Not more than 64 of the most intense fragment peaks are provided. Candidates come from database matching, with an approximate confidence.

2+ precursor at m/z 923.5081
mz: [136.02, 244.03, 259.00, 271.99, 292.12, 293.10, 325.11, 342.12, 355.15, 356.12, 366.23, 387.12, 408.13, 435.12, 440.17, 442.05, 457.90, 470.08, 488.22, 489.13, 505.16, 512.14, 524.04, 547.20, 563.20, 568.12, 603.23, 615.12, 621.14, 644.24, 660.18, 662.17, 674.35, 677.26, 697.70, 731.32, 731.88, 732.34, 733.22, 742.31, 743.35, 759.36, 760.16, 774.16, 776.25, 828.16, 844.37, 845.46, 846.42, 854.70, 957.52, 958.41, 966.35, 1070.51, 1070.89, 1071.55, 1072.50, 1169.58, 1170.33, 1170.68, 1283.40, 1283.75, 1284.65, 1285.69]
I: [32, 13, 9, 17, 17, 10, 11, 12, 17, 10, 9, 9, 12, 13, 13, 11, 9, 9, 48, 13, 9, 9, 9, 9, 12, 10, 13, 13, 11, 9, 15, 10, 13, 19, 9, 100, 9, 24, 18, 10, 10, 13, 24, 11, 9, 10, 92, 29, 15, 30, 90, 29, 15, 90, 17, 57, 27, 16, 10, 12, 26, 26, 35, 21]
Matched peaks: 488.22 [y(4)]; 603.23 [y(5) +D]; 674.35 [y(6) +A]; 731.32 [y(7) +G]; 844.37 [y(8) +I]; 957.52 [y(9) +L]; 1070.51 [y(10) +L]; 1169.58 [y(11) +V]; 1283.75 [y(12) +N]; 271.99 [b(3) +N[Deamidated]GV]; 435.12 [b(4) +Y]; 563.20 [b(5) +Q]; 677.26 [b(6) +N]; 776.25 [b(7) +V]; 660.18 [b(6)-NH3]; 759.36 [b(7)-NH3]; 244.03 [a(3) or y(2)-H2O]; 136.02 [imm Y]; 489.13 [y(4) 13C]; 845.46 [y(8) 13C]; 958.41 [y(9) 13C]
Peptide candidates: {"N[Deamidated]GVYQNVLLIGADILSR": "98%"}
Modifications: deamidation on N1
Calculated monoisotopic mass: 1844.9996 Da
Backbone bonds with an ion: 11 of 16
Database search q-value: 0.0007
Protein's organism: Trichodesmium erythraeum
Stretches of unproven order: N1-V3, I14-R17

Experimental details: Sample organism: Trichodesmium erythraeum IMS101. Sample details: strain: IMS101. The digesting enzyme was trypsin. MS instrument: Orbitrap Fusion. MS2 resolution: low (0.5 m/z tolerance).